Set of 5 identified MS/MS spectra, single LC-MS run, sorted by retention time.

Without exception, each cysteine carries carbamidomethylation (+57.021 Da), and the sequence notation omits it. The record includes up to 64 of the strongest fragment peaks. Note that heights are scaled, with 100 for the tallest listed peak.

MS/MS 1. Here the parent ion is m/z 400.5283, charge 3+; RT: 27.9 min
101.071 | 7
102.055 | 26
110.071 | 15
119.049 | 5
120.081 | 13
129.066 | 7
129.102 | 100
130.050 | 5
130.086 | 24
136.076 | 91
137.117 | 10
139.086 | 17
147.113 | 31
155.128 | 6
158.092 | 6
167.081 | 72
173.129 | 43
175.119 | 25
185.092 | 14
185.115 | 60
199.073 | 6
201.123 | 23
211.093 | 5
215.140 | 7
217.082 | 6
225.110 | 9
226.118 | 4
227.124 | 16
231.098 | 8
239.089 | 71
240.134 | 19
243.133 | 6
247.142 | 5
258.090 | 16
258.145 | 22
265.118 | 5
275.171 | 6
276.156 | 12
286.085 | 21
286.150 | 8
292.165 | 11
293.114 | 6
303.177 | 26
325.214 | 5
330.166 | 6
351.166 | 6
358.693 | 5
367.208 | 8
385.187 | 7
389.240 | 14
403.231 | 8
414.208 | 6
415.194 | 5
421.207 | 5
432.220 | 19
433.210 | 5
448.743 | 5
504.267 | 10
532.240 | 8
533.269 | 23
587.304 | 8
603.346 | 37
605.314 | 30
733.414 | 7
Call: [Carbamyl]-EMYKTDLEK 0.99
Calculated mass: 1198.5540 Da | Precursor error: +7.6 ppm
Annotated peaks:
129.102,y1-H2O
136.076,immonium Y
147.113,y1
605.314,y5
102.055,immonium E
130.086,y1-NH3
258.145,y2-H2O
286.085,b2-H2O
389.240,y3
276.156,y2
504.267,y4
587.304,y5-H2O
367.208,y6^2
733.414,y6
330.166,int. TDL
448.743,y7^2
358.693,y6-NH3^2

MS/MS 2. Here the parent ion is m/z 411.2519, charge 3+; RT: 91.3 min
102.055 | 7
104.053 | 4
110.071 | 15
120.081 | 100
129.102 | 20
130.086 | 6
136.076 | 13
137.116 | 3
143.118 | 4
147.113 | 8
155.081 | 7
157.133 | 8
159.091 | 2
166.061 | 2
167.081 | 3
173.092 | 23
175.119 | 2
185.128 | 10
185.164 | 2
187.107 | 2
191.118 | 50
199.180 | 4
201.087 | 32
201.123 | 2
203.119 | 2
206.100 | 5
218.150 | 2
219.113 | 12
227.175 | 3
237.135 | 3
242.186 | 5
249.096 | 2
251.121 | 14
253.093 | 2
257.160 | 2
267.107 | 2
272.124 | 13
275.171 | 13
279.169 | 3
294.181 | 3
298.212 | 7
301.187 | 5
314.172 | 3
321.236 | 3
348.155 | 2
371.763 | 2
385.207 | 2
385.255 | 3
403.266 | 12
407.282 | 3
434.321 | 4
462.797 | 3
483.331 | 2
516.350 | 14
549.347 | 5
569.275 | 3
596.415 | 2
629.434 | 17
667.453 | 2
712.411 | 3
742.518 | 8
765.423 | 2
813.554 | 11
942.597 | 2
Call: AFAEALLLKGAK 0.99
Calculated mass: 1230.7336 Da | Precursor error: +0.2 ppm
Annotated peaks:
120.081,immonium F
191.118,a2
201.087,int. AE
173.092,int. AE-CO
129.102,y1-H2O
629.434,y6
516.350,y5
272.124,int. AEA
275.171,y3
403.266,y4
219.113,b2
813.554,y8
185.128,int. AL
157.133,int. AL-CO
742.518,y7
147.113,y1
102.055,immonium E
298.212,int. ALL
130.086,y1-NH3
242.186,int. LK
199.180,int. LL-CO
227.175,int. LL
314.172,int. EAL
462.797,y9-H2O^2
407.282,y8^2
385.255,y4-H2O
201.123,y2-NH3
385.207,int. AEAL
942.597,y9
218.150,y2
371.763,y7^2
257.160,y3-H2O
348.155,int. FAE

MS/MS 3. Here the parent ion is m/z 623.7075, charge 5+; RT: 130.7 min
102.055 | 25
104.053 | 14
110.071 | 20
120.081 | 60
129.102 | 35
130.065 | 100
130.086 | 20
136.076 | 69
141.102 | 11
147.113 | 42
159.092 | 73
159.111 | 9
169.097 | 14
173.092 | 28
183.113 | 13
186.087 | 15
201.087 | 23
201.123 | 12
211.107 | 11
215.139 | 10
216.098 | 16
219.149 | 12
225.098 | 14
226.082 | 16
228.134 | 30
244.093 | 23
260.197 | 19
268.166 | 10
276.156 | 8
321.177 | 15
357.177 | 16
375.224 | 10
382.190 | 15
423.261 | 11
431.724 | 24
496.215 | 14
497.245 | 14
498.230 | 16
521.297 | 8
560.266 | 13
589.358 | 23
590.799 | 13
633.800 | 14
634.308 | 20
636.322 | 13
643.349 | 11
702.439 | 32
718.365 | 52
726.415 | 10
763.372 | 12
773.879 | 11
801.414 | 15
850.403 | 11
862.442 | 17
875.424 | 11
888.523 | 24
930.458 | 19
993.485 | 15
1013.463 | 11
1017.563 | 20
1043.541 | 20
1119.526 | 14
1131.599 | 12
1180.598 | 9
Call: DKN[Deamidated]HPAVVMWSVANEPASHLESAGYYLK 0.99
Calculated mass: 3113.4917 Da | Precursor error: +3.0 ppm
Annotated peaks:
159.092,immonium W
136.076,immonium Y
718.365,y13^2
147.113,y1
129.102,y1-H2O
102.055,immonium E
431.724,b8^2
244.093,int. NE
130.086,y1-NH3
110.071,immonium H
1043.541,y9
930.458,y8
260.197,y2
862.442,b8
226.082,int. NE-H2O
216.098,int. SAG
801.414,y7
186.087,int. AN
382.190,b7^2
993.485,b9
497.245,b9^2
225.098,int. SH
104.053,immonium M
496.215,b4
633.800,b11^2
169.097,int. PA
590.799,y10^2
763.372,b7
423.261,y3
773.879,y14-H2O^2
643.349,y5
875.424,y16^2
141.102,int. PA-CO
268.166,int. PAV
1180.598,y10

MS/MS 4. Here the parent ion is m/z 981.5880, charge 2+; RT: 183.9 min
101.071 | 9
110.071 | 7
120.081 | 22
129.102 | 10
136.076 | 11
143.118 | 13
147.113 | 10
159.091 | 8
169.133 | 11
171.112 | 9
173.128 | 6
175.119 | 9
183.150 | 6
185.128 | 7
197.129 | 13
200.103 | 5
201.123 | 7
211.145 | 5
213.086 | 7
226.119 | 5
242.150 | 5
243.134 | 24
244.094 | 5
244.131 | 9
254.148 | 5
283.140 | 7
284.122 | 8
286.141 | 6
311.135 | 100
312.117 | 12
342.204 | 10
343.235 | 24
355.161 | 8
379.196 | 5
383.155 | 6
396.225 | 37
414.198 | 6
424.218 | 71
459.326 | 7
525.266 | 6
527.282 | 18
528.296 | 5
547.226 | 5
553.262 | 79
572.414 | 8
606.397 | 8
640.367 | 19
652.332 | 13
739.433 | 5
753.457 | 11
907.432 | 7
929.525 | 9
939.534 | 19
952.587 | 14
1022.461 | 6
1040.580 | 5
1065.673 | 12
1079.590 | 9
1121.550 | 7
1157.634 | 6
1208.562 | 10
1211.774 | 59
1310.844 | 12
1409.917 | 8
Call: [Gln->pyro-Glu]-QAQIEVVPSASALIIKALK 0.90
Calculated mass: 1961.1561 Da | Precursor error: +2.7 ppm
Annotated peaks:
311.135,b3
553.262,b5
424.218,b4
1211.774,y12
396.225,a4
243.134,int. IE
527.282,int. PSASAL
197.129,int. VP
652.332,b6
1310.844,y13
169.133,int. VP-CO
342.204,int. IEV
129.102,y1-H2O
147.113,y1
101.071,immonium Q
572.414,y5
1409.917,y14
606.397,y12^2
283.140,a3
459.326,y4
185.128,int. AL
414.198,int. PSASA
525.266,a5
242.150,int. QI
200.103,int. AQ

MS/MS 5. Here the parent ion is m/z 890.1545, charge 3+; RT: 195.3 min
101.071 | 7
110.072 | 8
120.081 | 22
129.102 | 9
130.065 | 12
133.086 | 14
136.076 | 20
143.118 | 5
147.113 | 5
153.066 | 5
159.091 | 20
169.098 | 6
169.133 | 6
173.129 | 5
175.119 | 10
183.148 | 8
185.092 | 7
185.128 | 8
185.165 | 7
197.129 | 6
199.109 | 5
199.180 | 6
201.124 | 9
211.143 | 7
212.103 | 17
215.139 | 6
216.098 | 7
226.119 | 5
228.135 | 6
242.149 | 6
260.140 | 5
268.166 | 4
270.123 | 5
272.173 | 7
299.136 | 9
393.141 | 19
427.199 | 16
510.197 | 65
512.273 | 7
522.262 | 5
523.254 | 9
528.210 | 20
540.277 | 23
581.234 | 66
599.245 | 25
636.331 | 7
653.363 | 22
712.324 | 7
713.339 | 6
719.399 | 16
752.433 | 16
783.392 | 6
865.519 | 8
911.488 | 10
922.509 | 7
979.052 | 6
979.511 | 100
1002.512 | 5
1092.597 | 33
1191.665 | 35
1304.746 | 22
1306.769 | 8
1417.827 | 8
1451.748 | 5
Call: [Gln->pyro-Glu]-QEWTAIIPNSQLIVIPYPHNVPR 0.99
Calculated mass: 2667.4173 Da | Precursor error: +9.1 ppm
Annotated peaks:
979.511,y8
581.234,b5-H2O
510.197,b4-H2O
1191.665,y10
1092.597,y9
599.245,b5
540.277,int. PNSQL
653.363,int. PNSQLI
1304.746,y11
159.091,immonium W
136.076,immonium Y
528.210,b4
212.103,int. PN
719.399,y6
175.119,y1
299.136,int. PNS
183.148,int. IP-CO
185.128,int. AI
110.072,immonium H
1417.827,y12
101.071,immonium Q
216.098,int. SQ
211.143,int. IP
712.324,b6
922.509,y16^2
272.173,y2
242.149,int. QL
169.133,int. VP-CO
979.052,y17^2
197.129,int. VP

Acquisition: The sample material stems from Homo sapiens. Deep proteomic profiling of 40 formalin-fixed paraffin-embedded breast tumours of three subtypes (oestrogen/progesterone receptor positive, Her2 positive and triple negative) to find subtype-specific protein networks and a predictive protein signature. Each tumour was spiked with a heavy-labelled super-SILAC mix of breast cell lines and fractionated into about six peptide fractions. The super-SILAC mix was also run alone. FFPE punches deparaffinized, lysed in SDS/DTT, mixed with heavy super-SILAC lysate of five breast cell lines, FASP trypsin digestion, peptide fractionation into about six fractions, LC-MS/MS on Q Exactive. Recorded for this sample: material: breast tumour tissue (FFPE) spiked with super-SILAC mix. The protein sample was treated with trypsin for digestion. Fragmentation = HCD.